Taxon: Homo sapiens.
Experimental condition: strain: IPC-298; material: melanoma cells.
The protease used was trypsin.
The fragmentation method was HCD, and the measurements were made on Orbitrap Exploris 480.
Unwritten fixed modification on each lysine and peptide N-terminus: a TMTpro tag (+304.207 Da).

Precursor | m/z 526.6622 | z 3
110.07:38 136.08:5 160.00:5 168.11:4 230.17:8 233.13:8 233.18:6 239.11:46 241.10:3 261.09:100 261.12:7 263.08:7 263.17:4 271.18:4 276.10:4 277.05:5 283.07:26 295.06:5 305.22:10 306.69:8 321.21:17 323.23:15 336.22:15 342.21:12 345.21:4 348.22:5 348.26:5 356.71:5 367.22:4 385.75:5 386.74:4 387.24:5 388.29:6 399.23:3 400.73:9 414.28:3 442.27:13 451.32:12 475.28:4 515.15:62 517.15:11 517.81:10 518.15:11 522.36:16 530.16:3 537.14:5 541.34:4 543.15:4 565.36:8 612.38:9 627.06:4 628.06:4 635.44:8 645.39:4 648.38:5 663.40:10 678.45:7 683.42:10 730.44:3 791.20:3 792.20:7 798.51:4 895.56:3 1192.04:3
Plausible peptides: {"HVAAPYIAK": "high, 99%"}
PTMs: only the fixed ones
Cleavages seen: 8 of 8
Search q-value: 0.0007
Source protein: Activity-dependent neuroprotector homeobox protein (ADNP, Q9H2P0)
Taxon: Homo sapiens
Precursor neutral mass: 1576.965 Da
Termini: one end was not made by the enzyme
Order not fixed by the main ion series: none
Assigned peaks:
m/z 110.07: imm. H
m/z 522.36: y2
m/z 442.27: b1
m/z 342.21: b4(2+)
m/z 451.32: y1
m/z 305.22: tag ion
m/z 683.42: b4
m/z 612.38: b3
m/z 635.44: y3
m/z 306.69: b3(2+)
m/z 136.08: imm. Y
m/z 798.51: y4
m/z 541.34: b2
m/z 271.18: b2(2+)
m/z 414.28: a1
m/z 895.56: y5